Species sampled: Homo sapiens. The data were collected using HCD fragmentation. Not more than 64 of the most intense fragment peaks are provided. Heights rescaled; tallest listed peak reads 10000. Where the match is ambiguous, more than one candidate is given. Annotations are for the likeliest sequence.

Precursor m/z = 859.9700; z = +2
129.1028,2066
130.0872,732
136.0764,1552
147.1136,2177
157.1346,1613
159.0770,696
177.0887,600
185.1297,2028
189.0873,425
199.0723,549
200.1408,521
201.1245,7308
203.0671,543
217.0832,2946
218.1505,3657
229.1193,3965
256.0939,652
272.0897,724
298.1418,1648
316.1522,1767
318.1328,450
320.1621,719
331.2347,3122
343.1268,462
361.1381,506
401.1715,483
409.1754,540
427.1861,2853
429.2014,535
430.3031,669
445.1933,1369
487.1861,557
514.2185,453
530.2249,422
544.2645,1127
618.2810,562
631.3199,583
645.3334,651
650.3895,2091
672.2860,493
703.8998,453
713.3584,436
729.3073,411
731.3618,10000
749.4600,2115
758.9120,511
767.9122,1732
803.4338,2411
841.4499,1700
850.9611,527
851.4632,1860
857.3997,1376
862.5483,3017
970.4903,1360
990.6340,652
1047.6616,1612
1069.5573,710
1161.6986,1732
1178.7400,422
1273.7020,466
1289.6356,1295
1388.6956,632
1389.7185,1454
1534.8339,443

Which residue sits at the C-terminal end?
That is lysine (K).

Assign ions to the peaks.
147.1136 (y1), 218.1505 (y2), 331.2347 (y3), 430.3031 (y4), 650.3895 (y6), 749.4600 (y7), 862.5483 (y8), 990.6340 (y9), 1047.6616 (y10), 1161.6986 (y11), 1534.8339 (y14), 767.9122 (y14²⁺), 803.4338 (y15²⁺), 185.1297 (b2), 429.2014 (b4), 672.2860 (b6), 729.3073 (b7), 857.3997 (b8), 970.4903 (b9), 1069.5573 (b10), 1289.6356 (b12), 645.3334 (b12²⁺), 1388.6956 (b13), 129.1028 (y1-H2O), 130.0872 (y1-NH3), 200.1408 (y2-H2O), 201.1245 (y2-NH3), 1273.7020 (y12-NH3), 758.9120 (y14-H2O²⁺), 157.1346 (a2), 850.9611 (precursor-H2O²⁺), 851.4632 (precursor-NH3²⁺), 320.1621 (int VGY), 136.0764 (imm Y)

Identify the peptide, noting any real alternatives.
IAEDENGKIVGYVLAK [fairly high]

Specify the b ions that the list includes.
b2, b4, b6, b7, b8, b9, b10, b12 and b13.

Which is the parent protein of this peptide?
N-alpha-acetyltransferase 10 (NAA10, P41227), residues 44 to 59.

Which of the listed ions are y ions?
y1, y2, y3, y4, y6, y7, y8, y9, y10, y11, y14 and y15.